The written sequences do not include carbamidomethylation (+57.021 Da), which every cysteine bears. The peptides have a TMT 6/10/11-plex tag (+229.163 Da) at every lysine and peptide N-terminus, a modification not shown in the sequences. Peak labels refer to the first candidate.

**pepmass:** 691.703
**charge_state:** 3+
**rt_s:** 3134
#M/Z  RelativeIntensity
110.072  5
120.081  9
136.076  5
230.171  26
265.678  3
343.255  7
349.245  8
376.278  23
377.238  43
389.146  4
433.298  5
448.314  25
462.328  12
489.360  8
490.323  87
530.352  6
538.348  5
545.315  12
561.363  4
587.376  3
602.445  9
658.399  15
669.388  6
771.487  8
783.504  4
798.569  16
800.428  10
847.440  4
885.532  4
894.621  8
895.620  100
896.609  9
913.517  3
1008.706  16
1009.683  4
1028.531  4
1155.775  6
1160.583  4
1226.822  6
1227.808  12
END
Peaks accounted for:
110.07: imm. H
230.17: whole tag
538.35: y4
545.32: b3
658.40: b4
669.39: y5
771.49: b5
800.43: y6
885.53: b6
913.52: y7
1028.53: y8
1160.58: b8
Top hit: VTDLLNCDIMMHILR (confidence 90%)
Calculated monoisotopic mass: 2072.0784 Da; Backbone bonds with an ion: 9 of 14; Residues the ladder does not order: V1-D3, H12-R15

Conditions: The sample under study is from Rattus norvegicus. The sample: material: adenohypophysis; multiplexed conditions: negative control and GnRH (gonadorelin) treated. Cleavage enzyme: trypsin. The measurements used Q Exactive HF as the mass spectrometer and HCD for fragmentation.